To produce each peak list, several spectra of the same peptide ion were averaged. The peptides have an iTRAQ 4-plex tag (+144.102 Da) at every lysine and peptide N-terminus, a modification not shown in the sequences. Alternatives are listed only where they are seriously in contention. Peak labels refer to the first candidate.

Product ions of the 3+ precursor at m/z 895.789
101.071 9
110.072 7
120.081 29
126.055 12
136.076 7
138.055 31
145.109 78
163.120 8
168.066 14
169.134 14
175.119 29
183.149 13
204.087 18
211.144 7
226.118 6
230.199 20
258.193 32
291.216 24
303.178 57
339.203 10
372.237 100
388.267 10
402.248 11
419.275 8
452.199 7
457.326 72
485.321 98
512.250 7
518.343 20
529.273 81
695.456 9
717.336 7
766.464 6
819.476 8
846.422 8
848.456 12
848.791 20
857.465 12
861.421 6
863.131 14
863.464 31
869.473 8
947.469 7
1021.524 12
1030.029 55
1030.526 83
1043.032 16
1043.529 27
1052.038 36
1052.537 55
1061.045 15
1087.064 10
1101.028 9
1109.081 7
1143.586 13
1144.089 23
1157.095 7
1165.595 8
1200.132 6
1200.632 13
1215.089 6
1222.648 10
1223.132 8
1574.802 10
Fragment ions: 175.119 is y1; 303.178 is y2; 529.273 is y4; 1101.028 is y18++; 258.193 is b1; 372.237 is b2; 485.321 is b3; 695.456 is b5; 512.250 is y4-NH3; 1052.038 is y18-H3PO4++; 1165.595 is y20-H3PO4++; 230.199 is a1; 457.326 is a3; 863.131 is precursor-H3PO4+++; 183.149 is int LP-CO; 211.144 is int LP; 339.203 is int PIQ; 101.071 is immonium Q; 120.081 is immonium F; 145.109 is tag ion; 863.464 is precursor-H3PO4+++ M+1; 1052.537 is y18-H3PO4++ M+1
ID: INLPIQTFSALNFRETS[Phospho]PEQR (prob. 45%) / INLPIQT[Phospho]FSALNFRETSPEQR (prob. 25%) / INLPIQTFS[Phospho]ALNFRETSPEQR (prob. 15%)
Positional isomers that this scan does not fully resolve.
From protein: Desmin (Des, P31001)
Protein positions: 415-435
Taxon: Mus musculus

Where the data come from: The sample was obtained from Mus musculus. Precursor fragmentation: HCD.